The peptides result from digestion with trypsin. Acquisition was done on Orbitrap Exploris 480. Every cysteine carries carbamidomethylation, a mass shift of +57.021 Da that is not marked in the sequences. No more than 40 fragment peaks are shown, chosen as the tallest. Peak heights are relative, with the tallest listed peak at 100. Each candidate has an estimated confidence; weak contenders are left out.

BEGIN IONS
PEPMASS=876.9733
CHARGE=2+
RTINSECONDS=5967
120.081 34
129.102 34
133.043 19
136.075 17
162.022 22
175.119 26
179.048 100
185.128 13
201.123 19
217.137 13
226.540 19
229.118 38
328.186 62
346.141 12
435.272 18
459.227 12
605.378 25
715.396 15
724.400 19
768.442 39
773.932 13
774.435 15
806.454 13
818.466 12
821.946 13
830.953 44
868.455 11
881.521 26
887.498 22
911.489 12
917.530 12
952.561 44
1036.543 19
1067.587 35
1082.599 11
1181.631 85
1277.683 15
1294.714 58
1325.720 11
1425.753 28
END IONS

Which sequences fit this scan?
LDVMLNDALYGILFR, probability 0.99

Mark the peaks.
F immonium = 120.081 | Y immonium = 136.075 | y1 = 175.119 | int. AL = 185.128 | a2 = 201.123 | b2 = 229.118 | b3 = 328.186 | int. DVM = 346.141 | y3 = 435.272 | b4 = 459.227 | y5 = 605.378 | y6 = 768.442 | parent-NH3^2 = 868.455 | y7 = 881.521 | y8 = 952.561 | y9 = 1067.587 | y10 = 1181.631 | y11-NH3 = 1277.683 | y11 = 1294.714 | y12 = 1425.753

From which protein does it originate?
D-Lysine 5,6-aminomutase alpha subunit (Ferpe_0545, H9UAZ0), residues 257 to 271.